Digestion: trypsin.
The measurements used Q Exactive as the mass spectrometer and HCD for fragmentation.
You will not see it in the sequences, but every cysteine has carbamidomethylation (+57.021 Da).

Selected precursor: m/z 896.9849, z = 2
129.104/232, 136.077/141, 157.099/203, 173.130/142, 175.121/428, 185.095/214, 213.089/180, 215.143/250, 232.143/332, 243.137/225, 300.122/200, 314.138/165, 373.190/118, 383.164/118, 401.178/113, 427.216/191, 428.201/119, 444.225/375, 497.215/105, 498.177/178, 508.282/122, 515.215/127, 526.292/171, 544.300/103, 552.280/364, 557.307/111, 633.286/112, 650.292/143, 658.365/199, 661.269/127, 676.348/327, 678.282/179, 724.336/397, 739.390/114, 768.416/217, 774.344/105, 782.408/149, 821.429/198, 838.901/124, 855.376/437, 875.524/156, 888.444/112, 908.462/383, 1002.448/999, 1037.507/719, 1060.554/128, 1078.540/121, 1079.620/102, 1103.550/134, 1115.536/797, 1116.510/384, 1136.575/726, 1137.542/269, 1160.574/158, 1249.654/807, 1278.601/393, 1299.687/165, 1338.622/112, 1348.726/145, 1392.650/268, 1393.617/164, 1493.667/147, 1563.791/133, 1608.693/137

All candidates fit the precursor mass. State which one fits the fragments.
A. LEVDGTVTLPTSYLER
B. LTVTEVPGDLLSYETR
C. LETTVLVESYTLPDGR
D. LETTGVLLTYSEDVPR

Answer: C
Matching b and y ions: 2 for A, 4 for B, 13 for C and 3 for D.

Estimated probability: 99%
Peak labels:
136.077	immonium Y
175.121	y1
215.143	a2
232.143	y2
243.137	b2
427.216	b4-H2O
444.225	y4
526.292	b5-H2O
544.300	b5
557.307	y5
658.365	y6
821.429	y7
908.462	y8
1037.507	y9
1136.575	y10
1249.654	y11
1348.726	y12